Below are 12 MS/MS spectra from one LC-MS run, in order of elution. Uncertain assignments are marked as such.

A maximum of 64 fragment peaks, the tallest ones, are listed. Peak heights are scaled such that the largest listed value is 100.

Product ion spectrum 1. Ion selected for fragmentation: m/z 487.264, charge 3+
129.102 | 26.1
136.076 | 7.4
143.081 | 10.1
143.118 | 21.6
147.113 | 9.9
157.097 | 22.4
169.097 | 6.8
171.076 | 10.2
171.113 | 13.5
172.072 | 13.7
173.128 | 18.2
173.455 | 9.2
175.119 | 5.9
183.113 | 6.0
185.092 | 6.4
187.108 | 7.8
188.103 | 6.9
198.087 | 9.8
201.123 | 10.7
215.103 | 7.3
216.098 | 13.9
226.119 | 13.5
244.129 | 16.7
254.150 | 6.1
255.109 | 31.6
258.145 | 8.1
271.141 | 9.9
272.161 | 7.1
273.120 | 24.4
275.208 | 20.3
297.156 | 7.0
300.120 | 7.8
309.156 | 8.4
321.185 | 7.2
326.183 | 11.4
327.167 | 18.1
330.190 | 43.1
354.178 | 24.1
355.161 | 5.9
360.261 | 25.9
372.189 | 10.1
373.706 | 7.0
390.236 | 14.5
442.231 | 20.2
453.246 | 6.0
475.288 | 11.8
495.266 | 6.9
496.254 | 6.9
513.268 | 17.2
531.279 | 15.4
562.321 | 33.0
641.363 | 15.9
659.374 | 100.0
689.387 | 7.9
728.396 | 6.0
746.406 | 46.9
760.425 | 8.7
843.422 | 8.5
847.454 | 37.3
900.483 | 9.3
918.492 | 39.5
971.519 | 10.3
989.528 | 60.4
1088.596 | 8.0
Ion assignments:
147.113 y1
360.261 y3
475.288 y4
562.321 y5
659.374 y6
330.190 y6++
746.406 y7
373.706 y7++
847.454 y8
918.492 y9
989.528 y10
495.266 y10++
1088.596 y11
157.097 b2
271.141 b3
372.189 b4
201.123 y2-NH3
641.363 y6-H2O
321.185 y6-H2O++
728.396 y7-H2O
900.483 y9-H2O
971.519 y10-H2O
354.178 b4-H2O
355.161 b4-NH3
453.246 b5-H2O
129.102 a2
143.081 internal-AA
143.118 internal-VA-CO
171.113 internal-VA
172.072 internal-GN
185.092 internal-SP
188.103 internal-NT-CO
198.087 internal-NT-H2O
216.098 internal-NT
226.119 internal-AAT-H2O
244.129 internal-AAT
254.150 internal-TVA-H2O
255.109 internal-GNT-H2O
258.145 internal-DK[Methyl]
272.161 internal-TVA
273.120 internal-GNT
300.120 internal-PSD
442.231 internal-PSDK[Methyl]
513.268 internal-PSDK[Methyl]A
What it could be:
1. VGNTVAATSPSDK[Methyl]AK (prob. 0.90)
Molecular formula: C61H106N18O23
Calculated monoisotopic mass: 1458.7678 Da
Stretches of unproven order: V1-G2, K13-A14

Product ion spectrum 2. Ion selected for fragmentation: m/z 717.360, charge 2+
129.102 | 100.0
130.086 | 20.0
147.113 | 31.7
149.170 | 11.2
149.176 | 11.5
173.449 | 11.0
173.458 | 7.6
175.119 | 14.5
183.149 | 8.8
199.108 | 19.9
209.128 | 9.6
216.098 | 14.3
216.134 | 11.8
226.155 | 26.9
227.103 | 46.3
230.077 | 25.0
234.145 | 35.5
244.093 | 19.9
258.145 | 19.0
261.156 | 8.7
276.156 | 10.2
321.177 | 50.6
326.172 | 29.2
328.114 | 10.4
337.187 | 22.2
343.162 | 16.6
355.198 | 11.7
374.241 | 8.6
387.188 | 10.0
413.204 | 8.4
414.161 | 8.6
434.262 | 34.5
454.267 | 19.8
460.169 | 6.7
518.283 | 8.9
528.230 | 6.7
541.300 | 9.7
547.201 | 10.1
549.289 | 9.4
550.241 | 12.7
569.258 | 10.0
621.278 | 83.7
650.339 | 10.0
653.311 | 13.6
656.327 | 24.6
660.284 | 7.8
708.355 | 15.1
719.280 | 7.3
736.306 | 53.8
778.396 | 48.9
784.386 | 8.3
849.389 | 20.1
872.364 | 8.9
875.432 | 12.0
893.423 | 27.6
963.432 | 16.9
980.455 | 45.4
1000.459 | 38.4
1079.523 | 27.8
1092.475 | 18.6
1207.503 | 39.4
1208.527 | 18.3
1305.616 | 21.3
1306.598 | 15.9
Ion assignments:
147.113 y1
234.145 y2
321.177 y3
434.262 y4
549.289 y5
650.339 y6
778.396 y8
893.423 y9
980.455 y10
1079.523 y11
1305.616 y13
653.311 y13++
226.155 b2
355.198 b3
454.267 b4
541.300 b5
656.327 b6
784.386 b8
1000.459 b10
129.102 y1-H2O
130.086 y1-NH3
216.134 y2-H2O
963.432 y10-NH3
209.128 b2-NH3
337.187 b3-H2O
708.355 precursor-H2O++
199.108 internal-PE-CO
227.103 internal-PE
244.093 internal-N[Deamidated]GA
326.172 internal-PEV
413.204 internal-PEVS
528.230 internal-PEVSN[Deamidated]
What it could be:
1. KPEVSN[Deamidated]GATDISSK (prob. 0.99)
Molecular formula: C59H100N16O25
Calculated monoisotopic mass: 1432.7046 Da
Stretches of unproven order: G7-A8

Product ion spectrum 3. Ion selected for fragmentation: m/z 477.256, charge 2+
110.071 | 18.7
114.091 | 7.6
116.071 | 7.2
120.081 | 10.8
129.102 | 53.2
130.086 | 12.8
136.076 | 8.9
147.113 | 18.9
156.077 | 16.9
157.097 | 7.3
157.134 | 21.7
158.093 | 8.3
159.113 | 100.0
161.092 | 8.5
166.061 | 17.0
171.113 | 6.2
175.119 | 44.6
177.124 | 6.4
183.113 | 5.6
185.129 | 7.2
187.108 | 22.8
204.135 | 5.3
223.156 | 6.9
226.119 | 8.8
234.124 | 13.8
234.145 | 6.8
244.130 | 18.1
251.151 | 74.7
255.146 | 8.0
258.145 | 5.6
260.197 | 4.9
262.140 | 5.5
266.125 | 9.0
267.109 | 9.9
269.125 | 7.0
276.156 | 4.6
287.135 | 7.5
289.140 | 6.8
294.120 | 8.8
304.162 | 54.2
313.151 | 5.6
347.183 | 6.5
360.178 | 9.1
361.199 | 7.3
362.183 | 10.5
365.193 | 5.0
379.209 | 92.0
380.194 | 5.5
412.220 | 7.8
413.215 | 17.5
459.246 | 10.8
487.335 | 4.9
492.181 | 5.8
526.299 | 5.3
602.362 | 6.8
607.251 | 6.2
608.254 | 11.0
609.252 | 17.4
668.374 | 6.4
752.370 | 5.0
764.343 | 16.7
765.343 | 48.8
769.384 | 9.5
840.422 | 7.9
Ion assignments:
147.113 y1
276.156 y2
413.215 y3
526.299 y4
769.384 y6
840.422 y7
185.129 b2
129.102 y1-H2O
130.086 y1-NH3
258.145 y2-H2O
157.134 a2
110.071 Imm-H
What it could be:
1. LANEIHEK (prob. 0.90)
Molecular formula: C41H68N12O14
Calculated monoisotopic mass: 952.4978 Da
Stretches of unproven order: N3-E4

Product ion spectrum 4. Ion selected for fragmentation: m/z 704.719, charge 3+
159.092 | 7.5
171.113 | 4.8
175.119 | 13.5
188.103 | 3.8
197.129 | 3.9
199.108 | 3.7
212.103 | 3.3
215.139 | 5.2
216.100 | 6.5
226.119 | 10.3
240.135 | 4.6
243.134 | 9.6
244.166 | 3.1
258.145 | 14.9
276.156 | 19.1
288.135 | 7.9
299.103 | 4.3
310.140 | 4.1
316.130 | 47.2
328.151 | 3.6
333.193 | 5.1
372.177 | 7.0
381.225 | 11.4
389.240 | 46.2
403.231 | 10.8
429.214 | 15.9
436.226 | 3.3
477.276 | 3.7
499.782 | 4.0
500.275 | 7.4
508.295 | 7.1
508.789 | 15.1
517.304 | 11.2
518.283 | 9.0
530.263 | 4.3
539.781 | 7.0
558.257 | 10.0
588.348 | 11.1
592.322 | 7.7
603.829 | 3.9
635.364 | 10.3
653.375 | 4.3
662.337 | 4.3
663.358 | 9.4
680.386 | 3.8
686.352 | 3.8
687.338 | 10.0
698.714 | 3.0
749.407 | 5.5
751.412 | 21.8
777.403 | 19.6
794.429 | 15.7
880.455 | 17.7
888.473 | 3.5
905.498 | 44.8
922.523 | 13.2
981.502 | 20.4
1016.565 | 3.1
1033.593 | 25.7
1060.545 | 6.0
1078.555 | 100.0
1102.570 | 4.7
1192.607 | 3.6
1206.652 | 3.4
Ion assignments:
175.119 y1
499.782 y8++
981.502 y8-NH3
698.714 precursor-NH3+++
What it could be:
1. TVVTITAGTPGDFGFSKKER isolated at M+1 (prob. 0.35)
2. something else (prob. 0.65)

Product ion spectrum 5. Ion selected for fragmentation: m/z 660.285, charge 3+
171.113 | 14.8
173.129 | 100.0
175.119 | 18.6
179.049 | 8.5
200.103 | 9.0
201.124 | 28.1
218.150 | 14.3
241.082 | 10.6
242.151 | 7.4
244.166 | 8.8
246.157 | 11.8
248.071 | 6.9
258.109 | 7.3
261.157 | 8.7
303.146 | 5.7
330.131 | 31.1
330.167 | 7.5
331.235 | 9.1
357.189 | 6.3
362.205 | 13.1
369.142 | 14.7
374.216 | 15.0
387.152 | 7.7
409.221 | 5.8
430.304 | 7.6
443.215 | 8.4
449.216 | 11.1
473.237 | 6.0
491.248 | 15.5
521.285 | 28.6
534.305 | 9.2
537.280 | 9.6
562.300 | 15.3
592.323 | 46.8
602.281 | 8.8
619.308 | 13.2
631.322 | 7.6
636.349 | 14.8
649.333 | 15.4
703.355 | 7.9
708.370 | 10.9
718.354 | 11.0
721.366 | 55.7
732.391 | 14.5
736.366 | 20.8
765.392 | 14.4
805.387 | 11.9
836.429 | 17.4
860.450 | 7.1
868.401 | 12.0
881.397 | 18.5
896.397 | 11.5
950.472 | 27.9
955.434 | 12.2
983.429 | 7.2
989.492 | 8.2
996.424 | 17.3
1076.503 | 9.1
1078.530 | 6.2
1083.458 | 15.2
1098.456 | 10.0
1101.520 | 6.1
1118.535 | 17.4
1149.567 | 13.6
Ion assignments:
175.119 y1
246.157 y2
374.216 y3
521.285 y4
592.323 y5
721.366 y6
881.397 y7
996.424 y8
1083.458 y9
449.216 b3
562.300 b4
649.333 b5
736.366 b6
896.397 b7
983.429 b8
1098.456 b9
357.189 y3-NH3
703.355 y6-H2O
303.146 b2-NH3
631.322 b5-H2O
718.354 b6-H2O
534.305 a4
708.370 a6
868.401 a7
955.434 a8
330.167 internal-EIS
What it could be:
1. YREISSC[Carbamidomethyl]SN[Deamidated]C[Carbamidomethyl]EAFQAR (prob. 0.99)
Molecular formula: C80H123N25O30S2
Calculated monoisotopic mass: 1977.8309 Da
Stretches of unproven order: Y1-E3

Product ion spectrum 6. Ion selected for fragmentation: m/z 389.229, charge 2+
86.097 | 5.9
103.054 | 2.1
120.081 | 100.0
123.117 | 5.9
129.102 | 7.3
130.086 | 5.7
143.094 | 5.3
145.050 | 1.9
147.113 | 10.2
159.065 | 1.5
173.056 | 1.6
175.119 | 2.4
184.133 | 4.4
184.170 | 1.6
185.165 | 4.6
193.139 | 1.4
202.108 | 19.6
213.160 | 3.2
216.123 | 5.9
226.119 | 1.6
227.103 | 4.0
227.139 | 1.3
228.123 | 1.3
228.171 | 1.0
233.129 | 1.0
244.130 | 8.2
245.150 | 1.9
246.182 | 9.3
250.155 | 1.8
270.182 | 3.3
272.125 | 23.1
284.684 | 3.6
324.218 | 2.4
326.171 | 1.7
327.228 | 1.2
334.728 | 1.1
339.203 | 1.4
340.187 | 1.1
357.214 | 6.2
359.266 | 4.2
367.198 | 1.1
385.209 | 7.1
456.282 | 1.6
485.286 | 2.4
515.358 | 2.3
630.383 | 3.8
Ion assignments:
147.113 y1
246.182 y2
359.266 y3
515.358 y5
630.383 y6
129.102 y1-H2O
130.086 y1-NH3
228.171 y2-H2O
173.056 internal-N[Deamidated]G
185.165 internal-VL-CO
213.160 internal-VL
270.182 internal-GVL
272.125 internal-N[Deamidated]GV
385.209 internal-N[Deamidated]GVL
86.097 Imm-L/I
120.081 Imm-F
What it could be:
1. FN[Deamidated]GVLVK (prob. 0.99)
Molecular formula: C37H60N8O10
Calculated monoisotopic mass: 776.4432 Da
Stretches of unproven order: G3-V4

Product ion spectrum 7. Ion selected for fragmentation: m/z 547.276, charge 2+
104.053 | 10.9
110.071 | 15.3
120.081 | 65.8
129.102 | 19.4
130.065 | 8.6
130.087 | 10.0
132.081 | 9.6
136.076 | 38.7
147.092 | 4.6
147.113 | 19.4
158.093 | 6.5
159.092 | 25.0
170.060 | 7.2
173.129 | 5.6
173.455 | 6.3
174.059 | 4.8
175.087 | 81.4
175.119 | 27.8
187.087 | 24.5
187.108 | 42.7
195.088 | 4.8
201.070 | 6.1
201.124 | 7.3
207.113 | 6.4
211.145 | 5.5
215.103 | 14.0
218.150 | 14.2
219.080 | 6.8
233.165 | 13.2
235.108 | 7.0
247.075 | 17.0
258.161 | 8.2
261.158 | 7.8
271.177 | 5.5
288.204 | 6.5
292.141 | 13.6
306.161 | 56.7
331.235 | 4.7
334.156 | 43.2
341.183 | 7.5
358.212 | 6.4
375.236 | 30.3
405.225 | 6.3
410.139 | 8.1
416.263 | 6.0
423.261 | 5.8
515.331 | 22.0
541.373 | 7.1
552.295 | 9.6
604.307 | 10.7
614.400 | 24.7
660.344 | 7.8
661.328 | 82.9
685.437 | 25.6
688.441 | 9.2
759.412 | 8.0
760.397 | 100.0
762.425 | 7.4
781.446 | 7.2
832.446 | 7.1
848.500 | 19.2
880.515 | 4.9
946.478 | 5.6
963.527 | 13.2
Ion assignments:
175.119 y1
288.204 y2
375.236 y3
604.307 y6
661.328 y7
760.397 y8
946.478 y9
334.156 b2
158.093 y1-NH3
271.177 y2-NH3
358.212 y3-NH3
306.161 a2
405.225 a3
173.129 internal-SL-CO
201.124 internal-SL
120.081 Imm-F
159.092 Imm-W
What it could be:
1. FWVGGGN[Deamidated]SLR (prob. 0.95)
Molecular formula: C50H72N14O14
Calculated monoisotopic mass: 1092.5352 Da
Stretches of unproven order: G5-N7

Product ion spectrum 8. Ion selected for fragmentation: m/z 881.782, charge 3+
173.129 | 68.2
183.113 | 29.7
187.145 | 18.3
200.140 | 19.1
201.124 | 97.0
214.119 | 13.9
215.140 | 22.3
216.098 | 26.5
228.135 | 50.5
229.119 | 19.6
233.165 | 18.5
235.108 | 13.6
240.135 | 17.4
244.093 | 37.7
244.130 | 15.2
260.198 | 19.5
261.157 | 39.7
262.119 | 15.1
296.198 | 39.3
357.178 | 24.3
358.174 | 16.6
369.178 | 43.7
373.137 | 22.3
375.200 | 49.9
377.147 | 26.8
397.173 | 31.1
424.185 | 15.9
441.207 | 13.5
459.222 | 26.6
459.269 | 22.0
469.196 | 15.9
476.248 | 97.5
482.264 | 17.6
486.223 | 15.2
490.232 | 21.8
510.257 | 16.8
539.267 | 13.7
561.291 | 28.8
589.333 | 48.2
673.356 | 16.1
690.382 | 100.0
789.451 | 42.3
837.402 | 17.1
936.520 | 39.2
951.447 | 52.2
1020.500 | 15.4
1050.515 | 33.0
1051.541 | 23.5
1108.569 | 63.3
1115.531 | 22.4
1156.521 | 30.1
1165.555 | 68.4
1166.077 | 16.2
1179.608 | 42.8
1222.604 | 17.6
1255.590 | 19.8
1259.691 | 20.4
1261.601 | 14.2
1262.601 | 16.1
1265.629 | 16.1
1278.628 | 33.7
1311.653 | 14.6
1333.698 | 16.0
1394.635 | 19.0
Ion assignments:
261.157 y2
375.200 y3
476.248 y4
589.333 y5
690.382 y6
789.451 y7
936.520 y8
1051.541 y9
1108.569 y10
1179.608 y11
1265.629 y25++
201.124 b2
1333.698 b14
244.130 y2-NH3
358.174 y3-NH3
459.222 y4-NH3
673.356 y6-NH3
183.113 b2-H2O
296.198 b3-H2O
173.129 a2
187.145 internal-TL-CO
215.140 internal-TL
216.098 internal-TN
244.093 internal-AGD
What it could be:
1. ISLSGNSGTK[Methyl]TTTAMAGDFVTLTNNK (prob. 0.65)
2. something else (prob. 0.35)

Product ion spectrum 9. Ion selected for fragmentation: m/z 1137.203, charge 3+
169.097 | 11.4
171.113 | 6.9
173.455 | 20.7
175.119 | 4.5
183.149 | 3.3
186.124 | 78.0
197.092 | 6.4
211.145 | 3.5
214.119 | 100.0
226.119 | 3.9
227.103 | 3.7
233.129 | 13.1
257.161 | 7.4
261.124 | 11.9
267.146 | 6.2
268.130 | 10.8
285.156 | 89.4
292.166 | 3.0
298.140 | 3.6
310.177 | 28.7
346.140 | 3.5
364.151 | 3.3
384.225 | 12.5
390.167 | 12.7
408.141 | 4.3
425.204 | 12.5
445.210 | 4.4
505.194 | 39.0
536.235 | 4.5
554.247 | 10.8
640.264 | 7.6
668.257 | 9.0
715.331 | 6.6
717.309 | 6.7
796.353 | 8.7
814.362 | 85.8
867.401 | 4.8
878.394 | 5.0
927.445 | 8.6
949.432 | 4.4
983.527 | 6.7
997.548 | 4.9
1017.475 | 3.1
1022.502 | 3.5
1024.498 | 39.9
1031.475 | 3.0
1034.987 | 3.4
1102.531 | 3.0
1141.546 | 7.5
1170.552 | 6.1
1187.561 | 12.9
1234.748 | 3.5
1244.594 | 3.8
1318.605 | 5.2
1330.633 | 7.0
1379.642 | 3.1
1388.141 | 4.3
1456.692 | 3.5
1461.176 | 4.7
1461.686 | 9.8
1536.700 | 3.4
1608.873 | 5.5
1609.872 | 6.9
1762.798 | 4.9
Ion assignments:
310.177 y2
425.204 y3
554.247 y4
717.309 y5
814.362 y6
927.445 y7
1024.498 y8
1187.561 y9
1318.605 y10
1536.700 y12
1762.798 y14
214.119 b2
285.156 b3
384.225 b4
292.166 y2-H2O
536.235 y4-H2O
796.353 y6-H2O
197.092 b2-NH3
267.146 b3-H2O
268.130 b3-NH3
1141.546 b10-H2O
186.124 a2
257.161 a3
171.113 internal-VA
183.149 internal-PL-CO
211.145 internal-PL
227.103 internal-PE
233.129 internal-YP-CO
261.124 internal-YP
298.140 internal-PEA
346.140 internal-FDT-H2O
364.151 internal-FDT
390.167 internal-PYE
408.141 internal-YED
445.210 internal-PEAF
505.194 internal-PYED
668.257 internal-PYEDY
715.331 internal-PLPYED
What it could be:
1. NVAVFDTAFH[Carbamidomethyl]QTMKPEAFMYPLPYEDYK (prob. 0.35)
2. NVAVFDTAFHQTM[Carbamidomethyl]KPEAFMYPLPYEDYK (prob. 0.20)
3. NVAVFDTAFHQTMK[Carbamidomethyl]PEAFMYPLPYEDYK (prob. 0.15)
4. something else (prob. 0.30)

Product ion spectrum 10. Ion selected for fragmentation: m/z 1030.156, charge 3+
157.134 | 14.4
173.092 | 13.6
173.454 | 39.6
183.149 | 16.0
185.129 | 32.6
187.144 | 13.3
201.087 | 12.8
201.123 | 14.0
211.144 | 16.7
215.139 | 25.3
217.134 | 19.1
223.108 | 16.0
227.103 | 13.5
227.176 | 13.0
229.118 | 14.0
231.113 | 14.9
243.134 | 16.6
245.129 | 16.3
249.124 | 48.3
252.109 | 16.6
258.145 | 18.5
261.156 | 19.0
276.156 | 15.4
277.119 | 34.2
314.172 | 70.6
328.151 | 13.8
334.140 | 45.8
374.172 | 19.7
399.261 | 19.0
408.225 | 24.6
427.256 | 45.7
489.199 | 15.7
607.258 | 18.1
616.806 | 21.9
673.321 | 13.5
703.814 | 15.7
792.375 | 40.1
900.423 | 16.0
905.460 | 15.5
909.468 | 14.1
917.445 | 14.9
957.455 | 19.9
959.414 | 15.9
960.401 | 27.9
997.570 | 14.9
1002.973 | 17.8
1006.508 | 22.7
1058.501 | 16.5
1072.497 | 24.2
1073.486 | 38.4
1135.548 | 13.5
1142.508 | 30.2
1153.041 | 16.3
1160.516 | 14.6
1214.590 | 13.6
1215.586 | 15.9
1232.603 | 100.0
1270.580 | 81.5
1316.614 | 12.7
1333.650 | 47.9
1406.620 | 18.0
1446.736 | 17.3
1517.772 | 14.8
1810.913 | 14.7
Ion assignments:
276.156 y2
607.258 y5
792.375 y7
905.460 y8
1006.508 y9
1135.548 y10
1232.603 y11
616.806 y11++
1333.650 y12
1446.736 y13
1517.772 y14
211.144 b2
673.321 b6
960.401 b9
1073.486 b10
1160.516 b11
258.145 y2-H2O
1214.590 y11-H2O
1215.586 y11-NH3
1316.614 y12-NH3
1142.508 b11-H2O
1406.620 b13-H2O
183.149 a2
328.151 internal-TPE
374.172 internal-PFE
489.199 internal-PFED
What it could be:
1. LPFEDAN[Deamidated]DGISYTFAITPETLGKTDDEK (prob. 0.65)
2. LPFEDANDGISYTFAITPETLGKTDDEK isolated at M+1 (prob. 0.10)
3. something else (prob. 0.25)

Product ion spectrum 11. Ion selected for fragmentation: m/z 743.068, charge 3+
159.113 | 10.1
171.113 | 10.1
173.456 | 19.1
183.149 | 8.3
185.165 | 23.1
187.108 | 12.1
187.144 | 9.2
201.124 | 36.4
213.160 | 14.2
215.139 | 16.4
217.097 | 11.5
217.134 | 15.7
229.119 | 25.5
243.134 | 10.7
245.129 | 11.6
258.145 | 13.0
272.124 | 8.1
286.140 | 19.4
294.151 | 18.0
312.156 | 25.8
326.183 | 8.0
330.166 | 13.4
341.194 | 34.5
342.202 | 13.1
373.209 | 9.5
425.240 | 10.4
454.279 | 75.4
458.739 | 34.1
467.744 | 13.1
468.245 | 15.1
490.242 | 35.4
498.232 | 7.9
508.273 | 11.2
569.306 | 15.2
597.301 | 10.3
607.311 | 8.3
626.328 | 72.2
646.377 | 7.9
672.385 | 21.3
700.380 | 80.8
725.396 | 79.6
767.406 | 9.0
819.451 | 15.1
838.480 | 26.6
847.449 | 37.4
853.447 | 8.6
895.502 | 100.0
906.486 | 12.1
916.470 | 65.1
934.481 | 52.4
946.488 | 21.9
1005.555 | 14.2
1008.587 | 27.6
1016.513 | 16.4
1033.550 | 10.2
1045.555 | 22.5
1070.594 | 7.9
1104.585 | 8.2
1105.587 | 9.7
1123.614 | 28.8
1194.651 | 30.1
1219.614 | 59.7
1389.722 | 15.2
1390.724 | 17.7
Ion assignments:
341.194 y2
454.279 y3
569.306 y4
626.328 y5
725.396 y6
838.480 y7
895.502 y8
1008.587 y9
1123.614 y10
1194.651 y11
490.242 b4
294.151 b5++
700.380 b6
847.449 b7
934.481 b8
467.744 b8++
1033.550 b9
1104.585 b10
1219.614 b11
1389.722 b13
916.470 b8-H2O
458.739 b8-H2O++
508.273 b9-H2O++
672.385 a6
819.451 a7
906.486 a8
1005.555 a9
159.113 internal-SV-CO
171.113 internal-VA
185.165 internal-IV-CO
187.108 internal-SV
201.124 internal-DL-CO
213.160 internal-IV
229.119 internal-DL
258.145 internal-SVA
272.124 internal-VGD
286.140 internal-VAD
468.245 b8++ iso1
1105.587 b10 iso1
1390.724 b13 iso1
What it could be:
1. DRFAPIFSVADLGIVGDLH[Carbamidomethyl]K (prob. 0.65)
2. DRFAPIFSVADLGIVGDLHK[Carbamidomethyl] (prob. 0.05)
3. something else (prob. 0.30)

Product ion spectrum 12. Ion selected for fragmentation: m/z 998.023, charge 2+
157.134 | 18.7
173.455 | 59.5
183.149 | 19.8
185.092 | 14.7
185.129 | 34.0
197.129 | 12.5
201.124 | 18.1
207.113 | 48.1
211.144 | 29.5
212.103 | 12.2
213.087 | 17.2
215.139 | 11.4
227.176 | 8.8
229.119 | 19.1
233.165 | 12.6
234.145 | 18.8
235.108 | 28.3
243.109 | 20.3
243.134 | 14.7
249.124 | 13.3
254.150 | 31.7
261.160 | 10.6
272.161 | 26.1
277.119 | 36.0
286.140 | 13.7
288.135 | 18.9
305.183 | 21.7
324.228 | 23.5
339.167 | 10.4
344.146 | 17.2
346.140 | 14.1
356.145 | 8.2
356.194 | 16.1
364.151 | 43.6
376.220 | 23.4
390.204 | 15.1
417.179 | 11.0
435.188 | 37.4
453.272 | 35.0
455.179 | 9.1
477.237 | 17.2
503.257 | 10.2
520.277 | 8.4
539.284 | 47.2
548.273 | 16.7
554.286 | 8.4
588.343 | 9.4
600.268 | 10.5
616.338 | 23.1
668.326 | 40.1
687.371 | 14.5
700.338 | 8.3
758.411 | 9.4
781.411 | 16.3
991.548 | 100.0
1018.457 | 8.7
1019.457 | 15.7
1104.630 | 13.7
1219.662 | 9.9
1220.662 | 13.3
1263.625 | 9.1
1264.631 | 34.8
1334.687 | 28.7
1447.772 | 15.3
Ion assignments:
234.145 y2
305.183 y3
376.220 y4
539.284 y5
668.326 y6
781.411 y7
991.548 y9
1104.630 y10
1219.662 y11
1334.687 y12
1447.772 y13
185.129 b2
272.161 b3
548.273 b5
254.150 b3-H2O
157.134 a2
520.277 a5
324.228 internal-IPL
344.146 internal-IN[Deamidated]D
346.140 internal-SFE-H2O
364.151 internal-SFE
390.204 internal-FEI
435.188 internal-ASFE
453.272 internal-PLIE
477.237 internal-SFEI
616.338 internal-PLIEY
687.371 internal-PLIEYA
1220.662 y11 iso1
What it could be:
1. IASFEIN[Deamidated]DIPLIEYAASK (prob. 0.99)
Molecular formula: C92H143N19O30
Calculated monoisotopic mass: 1994.0248 Da
Stretches of unproven order: I1-A2, F4-E5, P10-L11, S17-K18

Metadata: The sample was sourced from Fusobacterium nucleatum subsp. nucleatum ATCC 23726. The study maps transcript 5' and 3' ends in Fusobacterium nucleatum and characterises FoxJ, a sigma E-dependent small RNA. Proteomics compared cells overexpressing FoxJ from a plasmid with empty-plasmid controls, by analysis of an excised SDS gel band and by label-free total proteome analysis. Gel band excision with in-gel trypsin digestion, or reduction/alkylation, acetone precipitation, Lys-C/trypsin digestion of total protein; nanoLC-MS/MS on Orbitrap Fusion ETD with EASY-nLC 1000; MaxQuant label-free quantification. Experimental condition: strain: ATCC 23726; material: cells; genome: NZ_CP028109.1. The peptides come from proteins digested with trypsin. Instrument: Orbitrap Fusion (fragmentation by HCD).